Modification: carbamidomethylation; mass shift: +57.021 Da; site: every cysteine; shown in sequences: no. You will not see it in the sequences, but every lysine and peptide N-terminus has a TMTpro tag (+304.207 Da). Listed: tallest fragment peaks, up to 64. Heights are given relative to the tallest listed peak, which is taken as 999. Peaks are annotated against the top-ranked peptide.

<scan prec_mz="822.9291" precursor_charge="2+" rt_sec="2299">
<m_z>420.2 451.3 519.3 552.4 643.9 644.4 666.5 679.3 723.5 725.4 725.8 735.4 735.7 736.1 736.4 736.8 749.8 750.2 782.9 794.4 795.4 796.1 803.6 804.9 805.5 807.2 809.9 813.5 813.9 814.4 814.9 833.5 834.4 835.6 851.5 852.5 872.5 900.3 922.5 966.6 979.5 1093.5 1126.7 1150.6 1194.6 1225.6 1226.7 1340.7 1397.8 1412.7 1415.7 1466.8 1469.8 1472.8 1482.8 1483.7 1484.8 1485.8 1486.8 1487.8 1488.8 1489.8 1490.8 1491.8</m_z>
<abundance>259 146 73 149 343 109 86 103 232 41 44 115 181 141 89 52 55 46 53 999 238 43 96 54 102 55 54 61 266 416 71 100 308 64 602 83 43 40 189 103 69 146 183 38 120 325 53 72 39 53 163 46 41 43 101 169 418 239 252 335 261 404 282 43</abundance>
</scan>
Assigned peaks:
- y1 +K, 451.3
- y2 +T, 552.4
- y3 +N, 666.5
- y4 +G, 723.5
- y5 +Q, 851.5
- y6 +D, 966.6
- y7 +C, 1126.7
- y8 +V, 1225.6
- b1 +D, 420.2
- b2 +V, 519.3
- b3 +C, 679.3
- b4 +D, 794.4
- b5 +Q, 922.5
- b6 +G, 979.5
- b7 +N, 1093.5
- b8 +T, 1194.6
- y5-18, 833.5
- y5-17, 834.4
- parent-18(2+), 813.9
- b4+i, 795.4
- y5-17+i, 835.6
- y5+i, 852.5
- y8+i, 1226.7
Assignment: DVCDQGNTK
Probability correct: 99%
Mass error: +0.1 ppm | Explained intensity: 48% | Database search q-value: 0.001 | Source protein: Vitamin D-binding protein (GC, F6WR51) | Location: 349-357 | Neutral mass: 1643.844 Da

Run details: organism=Macaca mulatta. Conditions of this sample: run type: fraction series; material: seminal fluid; mixed conditions: pre-THC, moderate THC, heavy THC and post-discontinuation samples plus pooled reference. The peptides result from digestion with trypsin. For these measurements the instrument was Orbitrap Fusion. Fragment tolerance: 0.5 m/z.